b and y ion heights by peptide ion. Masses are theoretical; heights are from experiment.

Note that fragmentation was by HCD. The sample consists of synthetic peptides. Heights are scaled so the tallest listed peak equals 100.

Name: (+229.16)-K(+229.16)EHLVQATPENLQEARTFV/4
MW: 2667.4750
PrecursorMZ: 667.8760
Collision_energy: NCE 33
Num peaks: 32
118.086 10 y1
265.155 7 y2
294.218 5 b1++
322.876 3 b4+++
358.739 4 b2++
398.585 31 b6+++
422.264 16 b7+++
427.268 34 b3++
455.947 8 b8+++
483.810 47 b4++
488.298 5 b9+++
522.303 12 y4
533.345 68 b5++
569.326 3 b11+++
587.428 5 b1
593.341 36 y5
597.374 68 b6++
607.021 21 b12+++
632.893 79 b7++
652.336 10 y11++
683.416 100 b8++
722.383 52 y6
768.434 9 b16+++
796.464 34 b10++
802.116 5 b17+++
850.442 54 y7
851.139 3 b18+++
853.486 31 b11++
910.028 4 b12++
963.526 11 y8
1077.569 7 y9
1303.664 10 y11

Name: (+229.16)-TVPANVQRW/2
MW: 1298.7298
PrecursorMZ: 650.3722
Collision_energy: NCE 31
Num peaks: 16
205.097 5 y1
331.218 33 b1
361.198 3 y2
430.286 50 b2
435.733 1 y7++
489.257 3 y3
548.327 36 b8++
588.325 2 y4
598.376 10 b4
702.368 3 y5
712.419 34 b5
773.405 4 y6
811.488 23 b6
870.458 100 y7
939.546 13 b7
969.526 25 y8

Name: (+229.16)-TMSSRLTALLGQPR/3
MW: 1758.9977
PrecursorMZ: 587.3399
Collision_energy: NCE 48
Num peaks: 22
175.119 100 y1
229.130 4 y4++
272.172 68 y2
331.218 57 b1
396.715 23 b5++
400.230 8 y3
457.252 60 y4
462.258 49 b2
503.781 17 b7++
539.300 40 b8++
549.290 47 b3
570.336 51 y5
595.842 32 b9++
636.322 25 b4
652.384 11 b10++
680.895 6 b11++
683.420 32 y6
715.401 4 y13++
754.457 32 y7
855.505 32 y8
968.589 15 y9
1006.555 4 b7

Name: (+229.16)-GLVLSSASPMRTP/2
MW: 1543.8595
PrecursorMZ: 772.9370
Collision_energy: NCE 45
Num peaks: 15
116.071 22 y1
217.118 11 y2
287.192 79 b1
373.219 10 y3
400.276 100 b2
499.344 80 b3
504.260 6 y4
601.313 9 y5
612.428 37 b4
699.460 21 b5
786.492 20 b6
846.414 7 y8
857.529 13 b7
944.561 16 b8
1046.530 7 y10

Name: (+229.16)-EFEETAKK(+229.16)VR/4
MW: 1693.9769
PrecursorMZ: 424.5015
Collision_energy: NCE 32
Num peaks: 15
175.119 23 y1
274.187 5 y2
277.531 4 y5+++
311.213 22 y6+++
359.213 42 b1
380.274 31 y4++
415.792 59 y5++
466.316 100 y6++
506.281 66 b2
507.629 3 b9+++
530.837 67 y7++
595.359 12 y8++
635.324 48 b3
668.893 2 y9++
764.366 18 b4